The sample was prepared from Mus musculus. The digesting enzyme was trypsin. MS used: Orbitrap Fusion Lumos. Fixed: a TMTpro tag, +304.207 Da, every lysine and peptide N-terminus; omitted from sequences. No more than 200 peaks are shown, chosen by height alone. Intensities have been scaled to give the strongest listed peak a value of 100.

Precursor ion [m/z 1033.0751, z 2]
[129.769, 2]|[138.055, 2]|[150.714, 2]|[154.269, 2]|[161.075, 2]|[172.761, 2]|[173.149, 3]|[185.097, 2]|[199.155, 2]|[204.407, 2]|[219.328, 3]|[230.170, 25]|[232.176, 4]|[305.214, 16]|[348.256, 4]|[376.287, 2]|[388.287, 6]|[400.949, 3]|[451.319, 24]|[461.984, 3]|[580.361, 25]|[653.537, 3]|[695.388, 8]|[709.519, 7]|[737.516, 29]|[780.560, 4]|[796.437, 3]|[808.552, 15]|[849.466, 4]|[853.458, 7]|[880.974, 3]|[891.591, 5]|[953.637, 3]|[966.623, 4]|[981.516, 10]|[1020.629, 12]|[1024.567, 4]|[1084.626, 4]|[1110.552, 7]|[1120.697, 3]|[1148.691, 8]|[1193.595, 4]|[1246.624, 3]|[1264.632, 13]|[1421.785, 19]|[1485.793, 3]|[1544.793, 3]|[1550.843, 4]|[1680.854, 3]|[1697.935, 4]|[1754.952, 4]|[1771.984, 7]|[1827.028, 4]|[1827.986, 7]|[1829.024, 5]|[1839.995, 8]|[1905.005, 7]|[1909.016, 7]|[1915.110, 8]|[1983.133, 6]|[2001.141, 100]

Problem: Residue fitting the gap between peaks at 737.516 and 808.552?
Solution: The spacing of 71.036 matches alanine (A), whose residue mass is 71.037.

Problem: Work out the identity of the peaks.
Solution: 451.319: y1+ +K, 580.361: y2+ +E, 695.388: y3+ +D, 796.437: y4+ +T, 853.458: y5+ +G, 981.516: y7+ +GA, 1110.552: y8+ +E, 737.516: b1+ +K, 808.552: b2+ +A, 1084.626: b4+ +M(+15.99)E, 1485.793: b9+, 1193.595: y9-CH4SO+, 1264.632: y10-CH4SO+, 891.591: b3-CH4SO+, 1020.629: b4-CH4SO+, 1148.691: b6-CH4SO+, 1421.785: b9-CH4SO+, 709.519: a1+, 780.560: a2+, 1024.567: p-NH3++, 305.214: intact tag

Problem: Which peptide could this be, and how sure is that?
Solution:
- KAM(+15.99)EGAGTDEK, confident, 99%

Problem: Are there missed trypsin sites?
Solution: 1, on the C-terminal side of K1.

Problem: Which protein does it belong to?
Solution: Annexin A6 (Anxa6, P14824), residues 446 to 456; the same sequence is also encoded elsewhere (other genes: 1).

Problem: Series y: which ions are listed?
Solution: y1, y2, y3, y4, y5, y7 and y8.